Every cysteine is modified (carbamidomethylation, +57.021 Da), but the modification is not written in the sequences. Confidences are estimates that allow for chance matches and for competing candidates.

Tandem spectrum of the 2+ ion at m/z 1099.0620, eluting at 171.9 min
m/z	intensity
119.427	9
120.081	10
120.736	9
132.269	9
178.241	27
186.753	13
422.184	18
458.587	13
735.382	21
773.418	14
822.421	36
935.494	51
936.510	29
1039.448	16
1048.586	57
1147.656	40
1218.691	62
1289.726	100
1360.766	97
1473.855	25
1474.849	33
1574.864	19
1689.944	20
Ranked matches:
1. GSDTFDTLAAAVILSSLICSR, 99%
PTMs: only the fixed ones
Calculated monoisotopic mass: 2196.1096 Da
Bond coverage: 11 of 20
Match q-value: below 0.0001
Protein: Uncharacterized helicase C28H8.3 (C28H8.3, Q09475)
What each peak is:
- 422.184: y3
- 735.382: y6
- 822.421: y7
- 935.494: y8
- 1048.586: y9
- 1147.656: y10
- 1218.691: y11
- 1289.726: y12
- 1360.766: y13
- 1473.855: y14
- 1689.944: y16
- 120.081: immonium F
- 1474.849: y14 isotope

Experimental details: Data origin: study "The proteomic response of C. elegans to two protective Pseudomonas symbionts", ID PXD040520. Organism: Caenorhabditis elegans. Conditions of this sample: material: whole body; genotype: wild type; treatment: Pseudomonas lurida MYb11; time: 12 h post L4 (young adult); medium: peptone-free medium plates. Protein digestion was performed with trypsin. MS instrument: Orbitrap Fusion Lumos | fragmentation: HCD.